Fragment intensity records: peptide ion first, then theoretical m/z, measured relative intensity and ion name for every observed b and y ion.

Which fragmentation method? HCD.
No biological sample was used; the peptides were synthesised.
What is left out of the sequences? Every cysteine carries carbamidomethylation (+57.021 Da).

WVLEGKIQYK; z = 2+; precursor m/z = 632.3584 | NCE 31
m/z:147.113 | h:7 | ann:y1
m/z:286.155 | h:44 | ann:b2
m/z:310.176 | h:10 | ann:y2
m/z:368.721 | h:2 | ann:y6^2+
m/z:399.239 | h:6 | ann:b3
m/z:438.235 | h:10 | ann:y3
m/z:489.785 | h:22 | ann:y8^2+
m/z:528.282 | h:2 | ann:b4
m/z:539.319 | h:10 | ann:y9^2+
m/z:551.319 | h:12 | ann:y4
m/z:679.414 | h:3 | ann:y5
m/z:736.435 | h:33 | ann:y6
m/z:826.482 | h:3 | ann:b7
m/z:865.478 | h:33 | ann:y7
m/z:954.541 | h:3 | ann:b8
m/z:978.562 | h:100 | ann:y8
m/z:1077.630 | h:13 | ann:y9

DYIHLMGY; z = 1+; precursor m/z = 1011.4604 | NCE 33
m/z:182.081 | h:2 | ann:y1
m/z:239.103 | h:1 | ann:y2
m/z:279.098 | h:13 | ann:b2
m/z:370.143 | h:2 | ann:y3
m/z:392.182 | h:5 | ann:b3
m/z:483.227 | h:2 | ann:y4
m/z:529.241 | h:100 | ann:b4
m/z:620.286 | h:17 | ann:y5
m/z:642.325 | h:46 | ann:b5
m/z:733.370 | h:2 | ann:y6
m/z:773.365 | h:8 | ann:b6
m/z:830.387 | h:4 | ann:b7

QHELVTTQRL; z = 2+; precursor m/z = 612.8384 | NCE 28
m/z:266.125 | h:19 | ann:b2
m/z:288.203 | h:5 | ann:y2
m/z:395.167 | h:14 | ann:b3
m/z:416.262 | h:5 | ann:y3
m/z:508.251 | h:5 | ann:b4
m/z:517.309 | h:19 | ann:y4
m/z:547.291 | h:23 | ann:b9^2+
m/z:548.809 | h:30 | ann:y9^2+
m/z:607.320 | h:5 | ann:b5
m/z:618.357 | h:100 | ann:y5
m/z:717.425 | h:67 | ann:y6
m/z:830.509 | h:63 | ann:y7
m/z:959.552 | h:98 | ann:y8

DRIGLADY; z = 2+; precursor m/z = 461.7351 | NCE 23
m/z:182.081 | h:60 | ann:y1
m/z:272.135 | h:5 | ann:b2
m/z:297.108 | h:38 | ann:y2
m/z:313.685 | h:3 | ann:b6^2+
m/z:368.145 | h:5 | ann:y3
m/z:371.198 | h:7 | ann:b7^2+
m/z:385.219 | h:3 | ann:b3
m/z:442.241 | h:3 | ann:b4
m/z:555.325 | h:28 | ann:b5
m/z:626.362 | h:58 | ann:b6
m/z:651.335 | h:3 | ann:y6
m/z:741.389 | h:100 | ann:b7

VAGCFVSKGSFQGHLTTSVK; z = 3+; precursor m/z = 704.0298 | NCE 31
m/z:147.113 | h:69 | ann:y1
m/z:171.113 | h:72 | ann:b2
m/z:228.134 | h:28 | ann:b3
m/z:246.181 | h:16 | ann:y2
m/z:333.213 | h:12 | ann:y3
m/z:388.165 | h:16 | ann:b4
m/z:393.229 | h:22 | ann:y7^2+
m/z:434.261 | h:19 | ann:y4
m/z:535.233 | h:12 | ann:b5
m/z:535.309 | h:34 | ann:y5
m/z:602.820 | h:6 | ann:y11^2+
m/z:631.330 | h:31 | ann:y12^2+
m/z:634.302 | h:9 | ann:b6
m/z:648.393 | h:31 | ann:y6
m/z:695.378 | h:47 | ann:y13^2+
m/z:731.848 | h:12 | ann:b14^2+
m/z:738.894 | h:75 | ann:y14^2+
m/z:785.452 | h:16 | ann:y7
m/z:788.428 | h:50 | ann:y15^2+
m/z:838.914 | h:16 | ann:b16^2+
m/z:842.473 | h:41 | ann:y8
m/z:861.962 | h:62 | ann:y16^2+
m/z:889.438 | h:22 | ann:b17^2+
m/z:932.954 | h:9 | ann:b18^2+
m/z:941.978 | h:25 | ann:y17^2+
m/z:970.488 | h:100 | ann:y18^2+
m/z:993.482 | h:9 | ann:b10
m/z:1006.007 | h:50 | ann:y19^2+
m/z:1117.600 | h:9 | ann:y10
m/z:1261.654 | h:44 | ann:y12
m/z:1389.749 | h:9 | ann:y13
m/z:1476.781 | h:16 | ann:y14

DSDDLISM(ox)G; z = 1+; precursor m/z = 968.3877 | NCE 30
m/z:203.066 | h:17 | ann:b2
m/z:223.075 | h:26 | ann:y2
m/z:310.107 | h:52 | ann:y3
m/z:318.093 | h:27 | ann:b3
m/z:423.191 | h:14 | ann:y4
m/z:433.120 | h:100 | ann:b4
m/z:546.204 | h:95 | ann:b5
m/z:659.288 | h:15 | ann:b6
m/z:746.320 | h:4 | ann:b7

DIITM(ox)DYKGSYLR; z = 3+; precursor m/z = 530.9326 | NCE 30
m/z:175.119 | h:9 | ann:y1
m/z:229.118 | h:26 | ann:b2
m/z:342.202 | h:1 | ann:b3
m/z:443.743 | h:7 | ann:y7^2+
m/z:451.266 | h:1 | ann:y3
m/z:501.256 | h:4 | ann:y8^2+
m/z:538.298 | h:1 | ann:y4
m/z:574.774 | h:22 | ann:y9^2+
m/z:595.320 | h:22 | ann:y5
m/z:625.298 | h:79 | ann:y10^2+
m/z:681.840 | h:100 | ann:y11^2+
m/z:723.415 | h:10 | ann:y6
m/z:886.478 | h:7 | ann:y7
m/z:1001.505 | h:7 | ann:y8
m/z:1148.541 | h:3 | ann:y9

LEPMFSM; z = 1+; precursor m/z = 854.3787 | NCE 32
m/z:150.058 | h:6 | ann:y1
m/z:237.090 | h:30 | ann:y2
m/z:243.134 | h:34 | ann:b2
m/z:340.187 | h:18 | ann:b3
m/z:384.159 | h:44 | ann:y3
m/z:471.227 | h:8 | ann:b4
m/z:515.199 | h:8 | ann:y4
m/z:612.252 | h:100 | ann:y5
m/z:618.296 | h:9 | ann:b5

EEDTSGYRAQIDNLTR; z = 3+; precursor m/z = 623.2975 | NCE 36
m/z:175.119 | h:21 | ann:y1
m/z:259.092 | h:5 | ann:b2
m/z:276.167 | h:6 | ann:y2
m/z:389.251 | h:4 | ann:y3
m/z:503.294 | h:55 | ann:y4
m/z:543.804 | h:10 | ann:y9^2+
m/z:618.321 | h:25 | ann:y5
m/z:625.336 | h:14 | ann:y10^2+
m/z:653.847 | h:70 | ann:y11^2+
m/z:697.363 | h:100 | ann:y12^2+
m/z:731.405 | h:16 | ann:y6
m/z:747.887 | h:47 | ann:y13^2+
m/z:805.400 | h:60 | ann:y14^2+
m/z:859.463 | h:9 | ann:y7
m/z:869.921 | h:6 | ann:y15^2+
m/z:930.500 | h:17 | ann:y8

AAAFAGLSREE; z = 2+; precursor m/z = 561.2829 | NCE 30
m/z:143.081 | h:32 | ann:b2
m/z:148.060 | h:2 | ann:y1
m/z:214.119 | h:47 | ann:b3
m/z:361.187 | h:20 | ann:b4
m/z:381.193 | h:2 | ann:y7^2+
m/z:432.224 | h:5 | ann:b5
m/z:433.204 | h:6 | ann:y3
m/z:454.727 | h:5 | ann:y8^2+
m/z:489.246 | h:2 | ann:b6
m/z:520.236 | h:25 | ann:y4
m/z:633.320 | h:13 | ann:y5
m/z:690.342 | h:100 | ann:y6
m/z:761.379 | h:89 | ann:y7
m/z:845.463 | h:2 | ann:b9
m/z:908.447 | h:30 | ann:y8
m/z:979.484 | h:15 | ann:y9
m/z:1050.521 | h:1 | ann:y10